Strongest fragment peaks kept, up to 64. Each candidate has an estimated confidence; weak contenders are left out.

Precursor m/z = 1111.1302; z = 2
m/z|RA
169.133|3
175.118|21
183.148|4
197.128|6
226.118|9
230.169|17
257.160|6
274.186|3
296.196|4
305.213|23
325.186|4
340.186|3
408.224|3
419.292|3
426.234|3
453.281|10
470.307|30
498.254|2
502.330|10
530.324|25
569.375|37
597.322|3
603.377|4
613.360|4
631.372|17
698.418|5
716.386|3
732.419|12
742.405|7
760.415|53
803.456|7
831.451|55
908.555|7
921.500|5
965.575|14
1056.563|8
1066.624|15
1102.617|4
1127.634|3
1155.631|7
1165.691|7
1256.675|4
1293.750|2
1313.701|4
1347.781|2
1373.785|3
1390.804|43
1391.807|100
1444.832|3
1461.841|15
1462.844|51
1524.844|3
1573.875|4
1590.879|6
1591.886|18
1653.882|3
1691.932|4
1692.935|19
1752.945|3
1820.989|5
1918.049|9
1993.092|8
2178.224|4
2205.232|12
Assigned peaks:
mz,ion
175.118,y1
274.186,y2
470.307,y4
569.375,y5
698.418,y6
908.555,y8
965.575,y9
1066.624,y10
1165.691,y11
1293.750,y12
1390.804,y13
1461.841,y14
1590.879,y15
1691.932,y16
530.324,b2
631.372,b3
760.415,b4
831.451,b5
1056.563,b7
1155.631,b8
1256.675,b9
1313.701,b10
257.160,y2-NH3
453.281,y4-NH3
1373.785,y13-NH3
613.360,b3-H2O
742.405,b4-H2O
502.330,a2
603.377,a3
732.419,a4
803.456,a5
1127.634,a8
1102.617,p-NH3++
169.133,int. VP-CO
197.128,int. VP
226.118,int. PQ
296.196,int. VPV
325.186,int. PQV
340.186,int. PIE
426.234,int. PQVT
305.213,intact tag
Rank 1: (tmtpro)-PQTEAPQVTGPIEVPVVR
Certainty: 0.99
Molecular formula: C93[13C]7H166N24[15N]2O30; Monoisotopic mass: 2220.2439 Da; Cleavages seen: 14 of 17; Measured neutral mass: 2220.246 Da

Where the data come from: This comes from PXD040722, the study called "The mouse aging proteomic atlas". Sample species: Mus musculus. Sample details: strain: C57BL/6J; genotype: wild type; mixed in run: ages 6, 15, 24 and 30 months. Digestion enzyme: trypsin. The spectra were recorded on Orbitrap Fusion Lumos.